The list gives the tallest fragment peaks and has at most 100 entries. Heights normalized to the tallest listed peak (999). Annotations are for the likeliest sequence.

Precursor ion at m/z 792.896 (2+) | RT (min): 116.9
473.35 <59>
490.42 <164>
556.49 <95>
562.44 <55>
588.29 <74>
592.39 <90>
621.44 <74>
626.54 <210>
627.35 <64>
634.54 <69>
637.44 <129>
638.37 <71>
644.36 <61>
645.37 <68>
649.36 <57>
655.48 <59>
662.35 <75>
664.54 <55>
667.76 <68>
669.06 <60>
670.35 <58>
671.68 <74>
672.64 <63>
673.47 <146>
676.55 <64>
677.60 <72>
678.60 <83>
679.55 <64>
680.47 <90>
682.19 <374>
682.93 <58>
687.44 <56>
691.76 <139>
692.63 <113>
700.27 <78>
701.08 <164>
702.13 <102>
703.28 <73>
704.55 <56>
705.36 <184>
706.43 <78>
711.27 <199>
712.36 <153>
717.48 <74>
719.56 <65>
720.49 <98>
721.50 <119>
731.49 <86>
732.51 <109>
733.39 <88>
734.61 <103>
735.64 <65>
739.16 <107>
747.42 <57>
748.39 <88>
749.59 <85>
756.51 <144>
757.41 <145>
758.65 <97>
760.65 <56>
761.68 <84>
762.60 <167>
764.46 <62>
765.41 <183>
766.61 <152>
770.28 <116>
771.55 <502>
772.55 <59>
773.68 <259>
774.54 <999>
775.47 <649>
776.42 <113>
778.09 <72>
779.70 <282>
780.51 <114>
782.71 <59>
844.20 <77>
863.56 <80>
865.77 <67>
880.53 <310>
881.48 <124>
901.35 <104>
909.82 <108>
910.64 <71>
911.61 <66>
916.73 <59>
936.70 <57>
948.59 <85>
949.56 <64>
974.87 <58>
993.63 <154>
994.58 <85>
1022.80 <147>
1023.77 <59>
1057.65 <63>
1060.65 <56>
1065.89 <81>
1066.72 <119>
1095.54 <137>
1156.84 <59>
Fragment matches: y4 490.42, y5 637.44, y7 880.53, y8 993.63, y11^2+ 701.08, y12^2+ 757.41, b5 592.39, b6 705.36, b8 948.59, b9 1095.54, y4-NH3 473.35, b6-H2O 687.44, y5 iso1 638.37, b6 iso1 706.43, y7 iso1 881.48, b8 iso1 949.56, y8 iso1 994.58
Putative peptide: AIEDYINEFSVR[+0.9840]K (70%); else AIEDYIN[+0.9840]EFSVRK (10%)
The peaks do not settle the modification site.
Neutral mass: 1583.777 Da

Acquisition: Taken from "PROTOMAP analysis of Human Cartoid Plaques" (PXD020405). The specimen is from Homo sapiens. The sample: material: carotid atherosclerotic plaque tissue; clinical group: carotid atherosclerosis; method: SDS-PAGE in-gel tryptic digest, label-free LC-MS/MS; fraction: gel band 2. Enzymatic digestion was performed using trypsin. Fragmentation used: CID. MS2 resolution: low (0.5 m/z tolerance).